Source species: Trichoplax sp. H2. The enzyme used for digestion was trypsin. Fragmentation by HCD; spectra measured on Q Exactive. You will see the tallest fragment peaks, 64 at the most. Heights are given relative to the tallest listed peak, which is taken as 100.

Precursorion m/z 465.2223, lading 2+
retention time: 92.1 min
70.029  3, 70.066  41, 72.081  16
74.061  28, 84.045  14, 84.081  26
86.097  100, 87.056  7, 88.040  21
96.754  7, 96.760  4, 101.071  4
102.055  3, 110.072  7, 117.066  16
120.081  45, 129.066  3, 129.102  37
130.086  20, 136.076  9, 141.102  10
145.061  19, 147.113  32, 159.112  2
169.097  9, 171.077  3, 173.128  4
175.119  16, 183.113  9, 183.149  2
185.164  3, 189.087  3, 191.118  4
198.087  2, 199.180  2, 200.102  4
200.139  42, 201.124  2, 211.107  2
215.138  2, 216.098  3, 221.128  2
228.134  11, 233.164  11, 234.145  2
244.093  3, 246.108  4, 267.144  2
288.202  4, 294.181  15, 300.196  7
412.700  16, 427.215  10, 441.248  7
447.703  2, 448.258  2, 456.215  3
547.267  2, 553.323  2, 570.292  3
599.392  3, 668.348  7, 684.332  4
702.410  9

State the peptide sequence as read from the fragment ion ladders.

Taking the precursor at m/z 465.2223 with its charge of 2+, we get a neutral mass of 928.430 Da.

y ladder (C-terminus first), start = water + proton (19.018):
y1 147.113: +128.095 = K
y2 294.181: +147.068 = F
y3 441.248: +147.067 = F
y4 570.292: +129.044 = E
y5 684.332: +114.040 = N
Last y ion to MH+: 245.11 = a gap that this step does not resolve

b ions, from the N-terminus, starting at a proton (1.007):
b2 145.061: +144.054 = maybe G + S; order not shown
b3 246.108: +101.047 = T

Reading, N- to C-terminus: <144.054>TNEFFK (unresolved stretches are given as masses).

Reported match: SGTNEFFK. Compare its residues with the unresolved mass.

144.054: SG, 144.053 by calculation
Whole peptide: calculated 928.429 Da, measured 928.430.

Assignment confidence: 0.99
Explained peaks: 147.11: y1; 294.18: y2; 441.25: y3; 570.29: y4; 684.33: y5; 145.06: b2; 246.11: b3; 129.10: y1-18; 130.09: y1-17; 412.70: y7-18^2+; 117.07: a2; 456.22: precursor-18^2+; 74.06: T immonium; 84.05: E-18 immonium; 84.08: K-17 immonium; 87.06: N immonium; 102.06: E immonium; 120.08: F immonium